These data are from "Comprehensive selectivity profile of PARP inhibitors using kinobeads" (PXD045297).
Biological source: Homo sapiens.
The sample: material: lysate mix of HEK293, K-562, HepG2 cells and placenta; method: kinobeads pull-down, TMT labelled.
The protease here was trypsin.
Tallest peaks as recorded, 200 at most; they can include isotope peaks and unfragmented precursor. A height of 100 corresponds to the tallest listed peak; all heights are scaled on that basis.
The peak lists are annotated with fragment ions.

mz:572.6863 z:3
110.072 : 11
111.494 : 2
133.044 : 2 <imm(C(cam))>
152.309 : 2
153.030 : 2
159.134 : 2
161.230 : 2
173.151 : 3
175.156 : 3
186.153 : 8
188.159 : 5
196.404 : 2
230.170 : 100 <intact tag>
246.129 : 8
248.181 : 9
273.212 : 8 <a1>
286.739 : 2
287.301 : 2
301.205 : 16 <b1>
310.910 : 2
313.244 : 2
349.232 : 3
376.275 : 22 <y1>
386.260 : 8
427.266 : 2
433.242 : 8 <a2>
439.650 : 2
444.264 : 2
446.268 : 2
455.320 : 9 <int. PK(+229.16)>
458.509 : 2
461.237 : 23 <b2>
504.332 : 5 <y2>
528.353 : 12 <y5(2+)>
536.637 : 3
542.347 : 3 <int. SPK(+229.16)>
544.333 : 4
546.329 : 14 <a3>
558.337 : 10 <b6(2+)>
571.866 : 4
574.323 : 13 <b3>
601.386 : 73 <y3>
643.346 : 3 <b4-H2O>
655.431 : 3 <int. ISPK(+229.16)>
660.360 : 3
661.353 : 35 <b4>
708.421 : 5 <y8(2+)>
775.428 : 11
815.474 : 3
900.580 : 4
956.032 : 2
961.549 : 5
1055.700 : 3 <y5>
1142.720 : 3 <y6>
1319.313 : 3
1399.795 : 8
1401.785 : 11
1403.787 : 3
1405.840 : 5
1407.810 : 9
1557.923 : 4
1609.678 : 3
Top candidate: (+229.16)-AC(+57.02)ISPK(+229.16)PQK(+229.16) (very strong, 99%)
Modified residues: a TMT 6/10/11-plex tag on the N-terminus, carbamidomethylation on C2, a TMT 6/10/11-plex tag on K6 and a TMT 6/10/11-plex tag on K9
Matched intensity: 68%
Bond coverage: 7 of 8
Protein: Tyrosine-protein kinase Lyn (LYN, P07948)
Location: 225-233
Stretches of unproven order: P5-K6